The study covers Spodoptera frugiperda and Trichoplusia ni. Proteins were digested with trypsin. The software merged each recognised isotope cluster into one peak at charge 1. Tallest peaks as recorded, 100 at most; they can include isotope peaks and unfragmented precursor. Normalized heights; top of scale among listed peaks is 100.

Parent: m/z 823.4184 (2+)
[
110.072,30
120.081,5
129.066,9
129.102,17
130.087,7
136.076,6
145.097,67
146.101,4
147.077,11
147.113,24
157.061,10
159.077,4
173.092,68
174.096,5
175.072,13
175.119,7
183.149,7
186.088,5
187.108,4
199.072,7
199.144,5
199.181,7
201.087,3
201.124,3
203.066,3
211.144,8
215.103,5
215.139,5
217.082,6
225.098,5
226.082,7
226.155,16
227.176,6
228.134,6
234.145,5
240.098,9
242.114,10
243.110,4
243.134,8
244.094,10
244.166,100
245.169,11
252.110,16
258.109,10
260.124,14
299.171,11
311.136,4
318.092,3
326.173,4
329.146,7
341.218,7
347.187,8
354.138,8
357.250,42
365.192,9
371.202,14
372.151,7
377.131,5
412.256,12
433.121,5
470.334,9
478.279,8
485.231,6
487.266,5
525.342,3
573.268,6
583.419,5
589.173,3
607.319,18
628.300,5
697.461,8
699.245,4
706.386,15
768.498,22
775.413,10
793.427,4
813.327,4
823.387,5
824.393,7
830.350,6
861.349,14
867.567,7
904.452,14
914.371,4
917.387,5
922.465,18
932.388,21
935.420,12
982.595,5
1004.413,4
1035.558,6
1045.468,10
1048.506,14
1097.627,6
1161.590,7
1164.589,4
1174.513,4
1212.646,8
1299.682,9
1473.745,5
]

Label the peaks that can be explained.
y(1): 147.11
y(2): 244.17
y(3): 357.25
y(4): 470.33
y(5): 583.42
y(6): 697.46
y(7): 768.50
y(8): 867.57
y(9): 982.60
y(10): 1097.63
y(11): 1212.65
y(12): 1299.68
y(14): 1473.75
b(2): 173.09
b(3): 260.12
y(1)-H2O: 129.10
y(1)-NH3: 130.09
y(2)-H2O: 226.16
b(3)-H2O: 242.11
b(4)-H2O: 329.15
a(2): 145.10
int. SS-CO: 147.08
int. SS-H2O: 157.06
int. AS: 159.08
int. SS: 175.07
int. LP-CO: 183.15
int. AN: 186.09
int. DV-CO: 187.11
int. LI-CO: 199.18
int. SD: 203.07
int. LP: 211.14
int. DV: 215.10
int. LI: 227.18
int. NL: 228.13
int. ANL: 299.17
int. SDD: 318.09
int. NLI: 341.22
int. SSSD: 377.13
int. ANLI: 412.26
int. SDDD: 433.12
a(2) iso1: 146.10
b(2) iso1: 174.10
y(2) iso1: 245.17

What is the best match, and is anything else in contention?
#1 TASSSDDDVANLILPK - very high

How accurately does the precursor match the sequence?
The calculated m/z equals 823.4176; accordingly, the error equals +1.0 ppm.

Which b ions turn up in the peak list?
b2 and b3.

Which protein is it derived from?
DNA polymerase (LOC118262491, A0A9R0CUN2, Spodoptera frugiperda), residues 912 to 927; the same sequence is also encoded elsewhere (other genes: 1).